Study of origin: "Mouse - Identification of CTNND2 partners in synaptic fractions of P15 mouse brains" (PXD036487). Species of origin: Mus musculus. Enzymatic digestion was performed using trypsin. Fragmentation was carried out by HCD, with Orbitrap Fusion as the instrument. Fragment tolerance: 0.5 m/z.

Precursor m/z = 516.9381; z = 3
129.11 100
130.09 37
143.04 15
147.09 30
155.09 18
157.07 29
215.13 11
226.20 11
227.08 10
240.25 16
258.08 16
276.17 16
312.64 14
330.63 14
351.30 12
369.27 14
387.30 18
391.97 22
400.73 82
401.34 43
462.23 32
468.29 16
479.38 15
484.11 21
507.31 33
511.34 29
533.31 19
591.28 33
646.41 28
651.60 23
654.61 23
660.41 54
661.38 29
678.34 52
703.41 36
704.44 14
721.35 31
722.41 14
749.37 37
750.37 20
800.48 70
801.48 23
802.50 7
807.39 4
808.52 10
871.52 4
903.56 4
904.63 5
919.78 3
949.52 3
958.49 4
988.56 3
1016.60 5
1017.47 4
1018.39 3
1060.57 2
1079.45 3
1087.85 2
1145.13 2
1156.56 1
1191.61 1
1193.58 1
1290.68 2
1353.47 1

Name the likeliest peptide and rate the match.
RGTFESAPGIKEEK
Conf.: 0.99
Alternative assignments: -

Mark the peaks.
a1 or y1-H2O (129.11); y1 (147.09); y2 (276.17); y7-H2O 2+ (391.97); y7 2+ (400.73); b4 (462.23); b13 3+ (468.29); precursor-H2O 3+ (511.34); y4 (533.31); b5 (591.28); y5 (646.41); b6 (678.34); y6 (703.41); y6 M+1 (704.44); b7 (749.37); b7 M+1 (750.37); y7 (800.48); y7 M+1 (801.48); y8 (871.52); b9 (903.56); y9 (958.49); a10 (988.56); b10 (1016.60); b10 M+1 (1017.47)

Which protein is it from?
G-protein coupled receptor-associated sorting protein 1 (Gprasp1, Q5U4C1), residues 825 to 838.